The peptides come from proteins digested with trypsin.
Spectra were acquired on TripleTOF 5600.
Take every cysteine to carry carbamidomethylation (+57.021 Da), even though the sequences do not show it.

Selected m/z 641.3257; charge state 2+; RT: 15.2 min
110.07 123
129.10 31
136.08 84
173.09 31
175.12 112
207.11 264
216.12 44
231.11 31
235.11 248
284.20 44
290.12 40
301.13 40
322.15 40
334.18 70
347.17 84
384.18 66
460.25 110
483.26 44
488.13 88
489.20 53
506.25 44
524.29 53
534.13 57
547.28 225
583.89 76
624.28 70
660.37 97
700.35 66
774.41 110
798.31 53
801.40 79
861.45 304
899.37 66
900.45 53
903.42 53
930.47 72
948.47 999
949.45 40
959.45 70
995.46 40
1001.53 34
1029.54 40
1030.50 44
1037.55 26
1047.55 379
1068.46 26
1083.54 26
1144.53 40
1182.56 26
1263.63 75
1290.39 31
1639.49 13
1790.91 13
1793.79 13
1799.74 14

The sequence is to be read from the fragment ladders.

Precursor neutral mass is 1280.637 Da (m/z 641.3257, charge state 2+).

Start at 19.018 (water plus a proton) and follow the y series from the C-terminus:
y1 175.12: +156.10 = R
y3 347.17: +172.05 = a gap that could be D + G
y4 460.25: +113.08 = L/I
y5 547.28: +87.03 = S
y6 660.37: +113.09 = L/I
y7 774.41: +114.04 = N
y8 861.45: +87.04 = S
y9 948.47: +87.02 = S
y10 1047.55: +99.08 = V
Subtracting the last y ion from MH+: 234.09 = a gap that could be A + Y, or F + S, or H + P

b ions in order from the N-terminus, measured from a proton (1.007):
b2 235.11: +234.10 = a gap that could be A + Y, or F + S, or H + P
b3 334.18: +99.07 = V

Together the steps give <gap 234.10>VSSNLSL<gap 172.05>R, with each open stretch written as its mass. Leu and Ile weigh the same, so both are written L.

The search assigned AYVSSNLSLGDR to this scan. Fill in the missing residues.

234.10 = AY (calculated 234.100)
172.05 = GD (calculated 172.048)
The whole peptide comes to 1280.636 Da, against 1280.637 measured.

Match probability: 0.99
Fragment ions:
175.12 y1
347.17 y3
460.25 y4
547.28 y5
660.37 y6
774.41 y7
861.45 y8
948.47 y9
1047.55 y10
235.11 b2
334.18 b3
930.47 y9-H2O
1029.54 y10-H2O
207.11 a2
136.08 imm(Y)